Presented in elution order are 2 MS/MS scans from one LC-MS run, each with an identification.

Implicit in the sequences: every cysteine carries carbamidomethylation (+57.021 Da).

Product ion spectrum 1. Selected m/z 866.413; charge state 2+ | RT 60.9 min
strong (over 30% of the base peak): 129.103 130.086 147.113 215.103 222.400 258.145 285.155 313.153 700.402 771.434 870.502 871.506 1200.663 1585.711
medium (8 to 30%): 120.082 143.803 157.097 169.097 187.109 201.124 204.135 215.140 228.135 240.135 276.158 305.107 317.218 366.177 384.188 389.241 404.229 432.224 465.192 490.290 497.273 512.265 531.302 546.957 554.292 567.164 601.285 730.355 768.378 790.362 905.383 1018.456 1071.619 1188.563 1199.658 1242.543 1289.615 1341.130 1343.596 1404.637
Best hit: VDIDTGIIDYDTLEK with a sodium ion in place of a proton (+21.982 Da) (unlocalised) [0.90]
Organism: Sordaria macrospora
Observed mass: 1730.811 Da
Annotated peaks:
129.103 → y1-H2O
130.086 → y1-NH3
147.113 → y1
187.109 → a2
215.103 → b2
258.145 → y2-H2O
276.158 → y2
389.241 → y3
490.290 → y4
601.285 → b6
790.362 → y6
905.383 → y7
1018.456 → y8
1188.563 → y10
1242.543 → b11
1289.615 → y11
1343.596 → b12
1404.637 → y12
1585.711 → b14

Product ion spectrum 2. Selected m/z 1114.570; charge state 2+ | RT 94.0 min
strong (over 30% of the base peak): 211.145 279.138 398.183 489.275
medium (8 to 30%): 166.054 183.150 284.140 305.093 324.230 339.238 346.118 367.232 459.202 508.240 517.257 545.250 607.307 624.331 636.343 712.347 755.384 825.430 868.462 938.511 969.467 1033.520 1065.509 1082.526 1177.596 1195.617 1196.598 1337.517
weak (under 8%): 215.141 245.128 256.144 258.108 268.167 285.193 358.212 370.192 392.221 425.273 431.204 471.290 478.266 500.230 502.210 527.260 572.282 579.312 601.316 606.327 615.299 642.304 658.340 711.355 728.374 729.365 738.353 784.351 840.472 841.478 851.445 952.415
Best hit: QEPLGVCGQIIPWNFPLLM(+15.99) [0.99]
Chemical formula: C103H158N24O27S2
Matched intensity: 74%
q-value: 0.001
Organism: Sordaria macrospora
Observed mass: 2227.125 Da
Annotated peaks:
166.054 → y1
183.150 → PL-CO internal
211.145 → PL internal
215.141 → y2-CH4SO
245.128 → FP internal
256.144 → PW-CO internal
258.108 → b2
268.167 → PLG internal
279.138 → y2
284.140 → PW internal
324.230 → IIP internal
346.118 → CGQ internal
358.212 → FPL internal
367.232 → PLGV internal
392.221 → y3
398.183 → PWN internal
425.273 → y4-CH4SO
459.202 → CGQI internal
489.275 → y4
508.240 → b5-NH3
545.250 → PWNF internal
606.327 → b6-H2O
607.307 → b6-NH3
624.331 → b6
636.343 → y5
642.304 → PWNFP internal
755.384 → PWNFPL internal
952.415 → b9-NH3
1033.520 → y8
1065.509 → b10-NH3
1082.526 → b10
1177.596 → b11-H2O
1195.617 → b11

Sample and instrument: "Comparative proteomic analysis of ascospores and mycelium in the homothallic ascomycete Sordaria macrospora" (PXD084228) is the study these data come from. Sample origin: Sordaria macrospora. Mycelium (liquid SWG, 4 days) or ascospores (solid SWG, 9-12 days) ground in liquid nitrogen, lysed; 12% SDS-PAGE lanes cut into 6 slices, in-gel digestion, C18 STAGE tips; nanoLC C18 on Q Exactive HF, data-dependent top-10 HCD. Sample conditions: genotype: wild type; medium: SWG medium. Digestion enzyme: trypsin. How were the spectra acquired? On Q Exactive HF, using HCD.